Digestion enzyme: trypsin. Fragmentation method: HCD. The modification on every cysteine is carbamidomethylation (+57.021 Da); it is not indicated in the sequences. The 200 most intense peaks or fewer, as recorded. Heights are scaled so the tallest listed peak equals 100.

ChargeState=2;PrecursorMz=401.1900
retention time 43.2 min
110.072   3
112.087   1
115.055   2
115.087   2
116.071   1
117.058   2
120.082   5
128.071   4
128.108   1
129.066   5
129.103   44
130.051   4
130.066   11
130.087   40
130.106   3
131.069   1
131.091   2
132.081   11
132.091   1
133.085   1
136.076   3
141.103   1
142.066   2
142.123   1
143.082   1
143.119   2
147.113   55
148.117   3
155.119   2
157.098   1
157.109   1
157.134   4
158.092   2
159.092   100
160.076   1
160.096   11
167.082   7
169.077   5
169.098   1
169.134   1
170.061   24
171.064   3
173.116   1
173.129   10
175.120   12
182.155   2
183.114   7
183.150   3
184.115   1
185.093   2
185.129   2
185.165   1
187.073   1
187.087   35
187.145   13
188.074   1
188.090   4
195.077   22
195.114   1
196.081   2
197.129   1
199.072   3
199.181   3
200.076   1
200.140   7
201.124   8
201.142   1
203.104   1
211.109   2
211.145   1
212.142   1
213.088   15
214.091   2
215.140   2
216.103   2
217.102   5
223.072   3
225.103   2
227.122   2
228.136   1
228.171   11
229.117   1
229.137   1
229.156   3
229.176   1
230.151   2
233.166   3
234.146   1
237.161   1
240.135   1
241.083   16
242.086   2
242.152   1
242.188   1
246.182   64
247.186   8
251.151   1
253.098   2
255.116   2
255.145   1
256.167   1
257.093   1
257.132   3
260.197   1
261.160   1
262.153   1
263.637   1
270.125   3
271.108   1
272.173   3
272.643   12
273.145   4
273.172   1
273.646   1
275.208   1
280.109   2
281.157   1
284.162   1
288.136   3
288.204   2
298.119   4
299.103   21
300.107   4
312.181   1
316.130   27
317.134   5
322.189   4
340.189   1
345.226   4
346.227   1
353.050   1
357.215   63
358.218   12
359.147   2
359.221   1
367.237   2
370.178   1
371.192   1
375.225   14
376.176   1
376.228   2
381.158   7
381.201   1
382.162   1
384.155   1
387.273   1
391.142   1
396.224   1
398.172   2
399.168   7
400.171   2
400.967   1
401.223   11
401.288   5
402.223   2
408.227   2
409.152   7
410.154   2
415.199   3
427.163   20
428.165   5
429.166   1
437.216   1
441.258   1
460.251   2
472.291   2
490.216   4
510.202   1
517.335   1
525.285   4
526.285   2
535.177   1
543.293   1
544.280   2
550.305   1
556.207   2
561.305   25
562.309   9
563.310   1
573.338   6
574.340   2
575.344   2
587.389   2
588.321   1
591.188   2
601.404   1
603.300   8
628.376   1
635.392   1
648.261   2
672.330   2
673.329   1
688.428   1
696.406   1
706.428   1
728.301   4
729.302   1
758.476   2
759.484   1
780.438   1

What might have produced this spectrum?
1) (-17.03)-QEWEVK	0.85
2) something unlisted	0.15

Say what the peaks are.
{"147.113": "y1", "246.182": "y2", "375.225": "y3", "561.305": "y4", "281.157": "y4^2+", "241.083": "b2", "427.163": "b3", "556.207": "b4", "129.103": "y1-H2O", "130.087": "y1-NH3", "228.171": "y2-H2O", "229.156": "y2-NH3", "357.215": "y3-H2O", "543.293": "y4-H2O", "544.280": "y4-NH3", "272.643": "y4-NH3^2+", "223.072": "b2-H2O", "409.152": "b3-H2O", "213.088": "a2", "399.168": "a3", "201.124": "EV-CO internal", "211.109": "EV-H2O internal", "229.117": "EV internal", "288.136": "EW-CO internal", "298.119": "EW-H2O internal", "316.130": "EW internal", "415.199": "WEV internal", "159.092": "imm. W", "131.091": "y1-NH3 13C", "148.117": "y1 13C", "160.096": "imm. W 13C", "214.091": "a2 13C", "242.086": "b2 13C", "247.186": "y2 13C", "273.145": "y4-NH3^2+ 13C", "273.646": "y4-NH3^2+ 13C2", "317.134": "EW internal 13C", "358.218": "y3-H2O 13C", "359.221": "y3-H2O 13C2", "376.228": "y3 13C", "400.171": "a3 13C", "410.154": "b3-H2O 13C", "428.165": "b3 13C", "429.166": "b3 13C2", "562.309": "y4 13C", "563.310": "y4 13C2"}